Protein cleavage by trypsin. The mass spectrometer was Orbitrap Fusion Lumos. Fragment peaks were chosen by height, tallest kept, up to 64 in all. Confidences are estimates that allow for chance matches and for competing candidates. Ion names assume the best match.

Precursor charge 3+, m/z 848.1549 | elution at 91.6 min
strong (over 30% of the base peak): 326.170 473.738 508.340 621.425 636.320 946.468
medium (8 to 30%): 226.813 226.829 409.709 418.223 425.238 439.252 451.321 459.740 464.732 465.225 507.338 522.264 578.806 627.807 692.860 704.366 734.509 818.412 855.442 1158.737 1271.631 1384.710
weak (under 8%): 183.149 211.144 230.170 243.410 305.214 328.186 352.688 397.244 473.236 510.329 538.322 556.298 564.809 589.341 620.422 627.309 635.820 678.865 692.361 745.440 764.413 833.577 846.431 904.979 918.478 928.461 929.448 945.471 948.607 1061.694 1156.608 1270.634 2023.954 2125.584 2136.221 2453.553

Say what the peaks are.
y1 +K[TMTpro] = 451.321 | y2 +G = 508.340 | y3 +L = 621.425 | y4 +L = 734.509 | y5 +V = 833.577 | y6 +D = 948.607 | y7 +L = 1061.694 | y8 +P = 1158.737 | b2 +[TMTpro]-HF = 589.341 | b3 +D = 704.366 | b3^2+ = 352.688 | b4 +N = 818.412 | b4^2+ = 409.709 | b5 +Q = 946.468 | b5^2+ = 473.738 | b6^2+ +P = 522.264 | b7 +I = 1156.608 | b7^2+ = 578.806 | b8 +D = 1271.631 | b8^2+ = 636.320 | b9 +L = 1384.710 | b9^2+ = 692.860 | b12^2+ +PLD = 855.442 | b13^2+ +V = 904.979 | b5-18 = 928.461 | b5-17 = 929.448 | b5-18^2+ = 464.732 | b5-17^2+ = 465.225 | b8-18^2+ = 627.309 | b8-17^2+ = 627.807 | b12-18^2+ = 846.431 | a5 = 918.478 | internal-PI-28 = 183.149 | internal-PI = 211.144 | internal-PID = 326.170 | internal-LDV = 328.186 | internal-PLDV = 425.238 | internal-PIDL = 439.252 | internal-PLDVL = 538.322 | whole tag = 305.214

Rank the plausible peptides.
[TMTpro]-HFDNQPIDLPLDVLLGK[TMTpro], probability 99%

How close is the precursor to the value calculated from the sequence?
That is an error of -0.9 ppm, since the calculated m/z is 848.1557.

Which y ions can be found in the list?
y1, y2, y3, y4, y5, y6, y7 and y8.